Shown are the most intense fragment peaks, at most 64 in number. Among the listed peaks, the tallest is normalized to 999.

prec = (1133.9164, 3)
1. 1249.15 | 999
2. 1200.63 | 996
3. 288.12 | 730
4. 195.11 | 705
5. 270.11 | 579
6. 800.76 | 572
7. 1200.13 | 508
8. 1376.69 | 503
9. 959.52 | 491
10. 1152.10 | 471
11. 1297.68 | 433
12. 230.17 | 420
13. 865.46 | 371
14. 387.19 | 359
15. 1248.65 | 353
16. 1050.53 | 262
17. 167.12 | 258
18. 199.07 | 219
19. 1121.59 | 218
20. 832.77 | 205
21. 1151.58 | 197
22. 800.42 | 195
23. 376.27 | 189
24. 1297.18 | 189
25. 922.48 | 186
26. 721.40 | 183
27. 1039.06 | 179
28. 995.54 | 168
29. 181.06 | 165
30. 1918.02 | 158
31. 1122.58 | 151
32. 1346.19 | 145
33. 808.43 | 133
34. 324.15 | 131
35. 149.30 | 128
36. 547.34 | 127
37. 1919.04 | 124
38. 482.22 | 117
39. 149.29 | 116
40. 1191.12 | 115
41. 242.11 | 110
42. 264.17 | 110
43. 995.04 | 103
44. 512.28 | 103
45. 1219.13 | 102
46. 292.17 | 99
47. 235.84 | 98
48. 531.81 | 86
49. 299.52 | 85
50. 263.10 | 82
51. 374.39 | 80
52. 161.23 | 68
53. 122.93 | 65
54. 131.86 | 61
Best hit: [+42.0106]-SSAVEPPPPPPPESAPSK[+229.1629]PSAAGAGGSSSGNK[+229.1629]
Confidence: confident, 99%
Formula: C141[13C]8H237N37[15N]2O51; Error: -2.5 ppm; Backbone bonds with an ion: 17 of 31; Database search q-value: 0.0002; Protein match: SWI/SNF-related matrix-associated actin-dependent regulator of chromatin subfamily A member 5 (Smarca5, Q91ZW3); Taxon: Mus musculus; Measured neutral mass: 3398.727 Da; Order taken from the database: S1-A3, E5-P8, P12-S14, P16-K18, P19-A21, G23-A24, G30-N31
Fragment matches:
167.12 internal PP-CO
195.11 internal PP
199.07 b(2)-H2O+
230.17 intact tag
270.11 b(3)-H2O+
288.12 b(3)+
292.17 internal PPP
324.15 internal EPP
376.27 y(1)+
387.19 b(4)+
482.22 internal PPESA
547.34 y(3)+
721.40 y(5)+
808.43 y(6)+
865.46 y(7)+
922.48 y(8)+
959.52 y(17)++
995.04 y(18)++
995.54 y(18)++ isotope
1050.53 y(10)+
1121.59 y(11)+
1151.58 y(21)++
1191.12 y(22)-H2O++
1200.13 y(22)++
1200.63 y(22)++ isotope
1248.65 y(23)++
1249.15 y(23)++ isotope
1297.18 y(24)++
1297.68 y(24)++ isotope
1376.69 y(14)+
1918.02 y(17)+

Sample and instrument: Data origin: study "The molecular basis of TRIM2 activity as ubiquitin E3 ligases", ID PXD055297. The study covers Homo sapiens and Mus musculus. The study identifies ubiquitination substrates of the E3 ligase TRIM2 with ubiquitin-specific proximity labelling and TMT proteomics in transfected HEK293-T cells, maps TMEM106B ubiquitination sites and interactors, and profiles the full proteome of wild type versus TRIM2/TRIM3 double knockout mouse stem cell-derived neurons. Protein digestion was performed with trypsin. Ions fragmented via HCD.